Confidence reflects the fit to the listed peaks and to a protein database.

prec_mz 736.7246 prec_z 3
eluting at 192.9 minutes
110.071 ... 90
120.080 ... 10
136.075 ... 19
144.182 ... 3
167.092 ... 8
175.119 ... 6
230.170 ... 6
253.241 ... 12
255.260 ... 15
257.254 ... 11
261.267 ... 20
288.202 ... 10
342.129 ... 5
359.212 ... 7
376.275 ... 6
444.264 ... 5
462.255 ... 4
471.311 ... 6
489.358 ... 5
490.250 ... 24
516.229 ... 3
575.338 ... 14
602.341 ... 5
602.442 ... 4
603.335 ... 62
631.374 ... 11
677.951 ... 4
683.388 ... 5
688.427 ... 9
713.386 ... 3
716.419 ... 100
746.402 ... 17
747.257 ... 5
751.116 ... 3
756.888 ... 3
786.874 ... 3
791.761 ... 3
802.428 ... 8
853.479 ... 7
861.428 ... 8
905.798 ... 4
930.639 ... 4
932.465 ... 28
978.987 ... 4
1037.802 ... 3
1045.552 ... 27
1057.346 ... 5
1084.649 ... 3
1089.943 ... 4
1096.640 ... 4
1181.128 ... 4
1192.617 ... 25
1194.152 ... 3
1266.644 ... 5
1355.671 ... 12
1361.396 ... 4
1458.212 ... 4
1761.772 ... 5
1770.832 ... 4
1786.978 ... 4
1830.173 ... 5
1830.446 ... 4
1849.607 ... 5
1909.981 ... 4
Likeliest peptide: [TMT6plex]-EMILHYFLADDTIEIR, confident, 99%
Modified residues: a TMT 6/10/11-plex tag on the N-terminus; Molecular formula: C98[13C]4H159N22[15N]O29S; Monoisotopic mass: 2207.1499 Da; Error: +0.9 ppm; Cleavages seen: 13 of 15; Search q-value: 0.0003; Measured neutral mass: 2207.152 Da; Residues the ladder does not order: T12-E14
What each peak is: {"imm. H": 110.07, "imm. F": 120.08, "imm. Y": 136.08, "y1": 175.12, "cleaved tag": 230.17, "y2": 288.20, "b1": 359.21, "a2": 462.26, "b2": 490.25, "a3": 575.34, "b3": 603.34, "y5": 631.37, "a4": 688.43, "b4": 716.42, "y6": 746.40, "b5": 853.48, "y7": 861.43, "y8": 932.47, "y9": 1045.55, "y10": 1192.62, "y11": 1355.67}

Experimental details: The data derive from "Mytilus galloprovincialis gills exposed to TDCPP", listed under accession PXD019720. The sample comes from Mytilus galloprovincialis. Protease: trypsin. The data come from LTQ Orbitrap Elite.